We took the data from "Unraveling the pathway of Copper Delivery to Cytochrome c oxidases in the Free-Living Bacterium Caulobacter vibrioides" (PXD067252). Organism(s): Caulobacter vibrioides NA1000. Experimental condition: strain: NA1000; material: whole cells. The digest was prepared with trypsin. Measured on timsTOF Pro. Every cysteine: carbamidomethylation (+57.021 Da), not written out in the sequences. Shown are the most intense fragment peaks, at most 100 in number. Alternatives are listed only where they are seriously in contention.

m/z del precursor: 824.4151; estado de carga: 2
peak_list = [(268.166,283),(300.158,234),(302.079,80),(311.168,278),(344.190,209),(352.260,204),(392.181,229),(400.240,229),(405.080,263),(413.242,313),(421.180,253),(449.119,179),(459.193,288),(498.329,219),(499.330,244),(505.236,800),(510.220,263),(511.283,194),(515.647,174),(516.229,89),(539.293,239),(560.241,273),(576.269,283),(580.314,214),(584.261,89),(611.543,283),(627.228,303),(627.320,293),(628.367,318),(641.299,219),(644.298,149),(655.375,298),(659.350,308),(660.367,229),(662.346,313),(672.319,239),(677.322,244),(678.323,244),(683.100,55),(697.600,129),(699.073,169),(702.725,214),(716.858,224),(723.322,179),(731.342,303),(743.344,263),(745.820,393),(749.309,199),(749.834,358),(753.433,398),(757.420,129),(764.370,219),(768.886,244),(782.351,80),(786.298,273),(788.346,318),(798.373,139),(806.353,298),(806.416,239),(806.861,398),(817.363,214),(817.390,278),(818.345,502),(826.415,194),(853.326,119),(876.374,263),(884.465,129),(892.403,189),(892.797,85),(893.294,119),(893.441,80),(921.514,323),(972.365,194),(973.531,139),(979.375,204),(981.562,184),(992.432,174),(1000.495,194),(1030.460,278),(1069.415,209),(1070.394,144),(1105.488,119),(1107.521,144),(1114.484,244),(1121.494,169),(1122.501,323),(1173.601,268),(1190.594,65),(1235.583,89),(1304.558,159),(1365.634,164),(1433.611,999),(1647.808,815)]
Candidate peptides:
#1 LGLELTEQSTASEGGR, 0.90
Mods: none | Molecular formula: C67H114N20O28 | Calculated mass: 1646.8111 Da | Matched intensity: 15% | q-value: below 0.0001 | Organism: Caulobacter vibrioides | Measured neutral mass: 1646.816 Da | Stretches of unproven order: L1-E4, T6-E7, S12-R16
Annotation: {"413.242": "b4", "505.236": "y5", "576.269": "y6", "677.322": "y7", "884.465": "b8", "892.403": "y9", "1105.488": "y11-NH3", "1122.501": "y11", "1235.583": "y12", "1647.808": "precursor"}